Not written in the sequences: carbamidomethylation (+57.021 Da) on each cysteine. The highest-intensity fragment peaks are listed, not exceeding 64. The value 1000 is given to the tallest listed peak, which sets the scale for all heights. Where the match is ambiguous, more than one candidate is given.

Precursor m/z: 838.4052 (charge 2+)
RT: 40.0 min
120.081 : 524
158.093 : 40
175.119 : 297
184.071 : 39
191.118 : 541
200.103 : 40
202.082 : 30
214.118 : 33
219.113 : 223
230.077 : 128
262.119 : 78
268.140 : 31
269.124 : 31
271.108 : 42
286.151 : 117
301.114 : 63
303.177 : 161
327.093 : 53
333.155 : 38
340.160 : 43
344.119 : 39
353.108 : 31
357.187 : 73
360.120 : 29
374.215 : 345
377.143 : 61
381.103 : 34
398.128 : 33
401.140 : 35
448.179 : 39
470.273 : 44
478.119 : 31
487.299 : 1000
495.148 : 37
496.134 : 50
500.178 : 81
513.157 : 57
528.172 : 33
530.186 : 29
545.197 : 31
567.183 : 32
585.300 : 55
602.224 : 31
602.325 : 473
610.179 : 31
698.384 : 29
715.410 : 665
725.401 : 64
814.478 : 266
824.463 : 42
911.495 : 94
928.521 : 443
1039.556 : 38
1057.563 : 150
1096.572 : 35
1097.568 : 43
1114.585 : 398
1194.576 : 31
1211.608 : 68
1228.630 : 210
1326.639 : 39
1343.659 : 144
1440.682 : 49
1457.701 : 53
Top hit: AFNDNGENVLDLAQR, 99%
Mods: none
Elemental formula: C70H110N22O26
Monoisotopic mass: 1674.7962 Da
Precursor mass error: -0.2 ppm
Intensity explained: 89%
Bond coverage: 13 of 14
Observed mass: 1674.796 Da
Residues whose order the peaks leave open: A1-F2
Assignments:
y4	487.299
y6	715.410
a2	191.118
imm. F	120.081
y5	602.325
y8	928.521
y10	1114.585
y3	374.215
y1	175.119
y7	814.478
b2	219.113
y11	1228.630
y2	303.177
y9	1057.563
y12	1343.659
internal ND	230.077
y2-NH3	286.151
y8-NH3	911.495
internal FN	262.119
y3-NH3	357.187
y11-NH3	1211.608
internal NGE	301.114
internal FND	377.143
y5-NH3	585.300
y13	1457.701
y13-NH3	1440.682
y4-NH3	470.273
y10-NH3	1097.568
internal AQ	200.103
y1-NH3	158.093
internal NDN	344.119
y12-NH3	1326.639
b4	448.179
y9-H2O	1039.556
b3	333.155
internal NDNG	401.140
y10-H2O	1096.572
internal NV	214.118
b6-NH3	602.224
b5-NH3	545.197
internal ND-CO	202.082
y6-NH3	698.384

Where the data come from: Conditions of this sample: run type: standard. Fragmentation: HCD. No biological sample was used; the peptides were synthesised.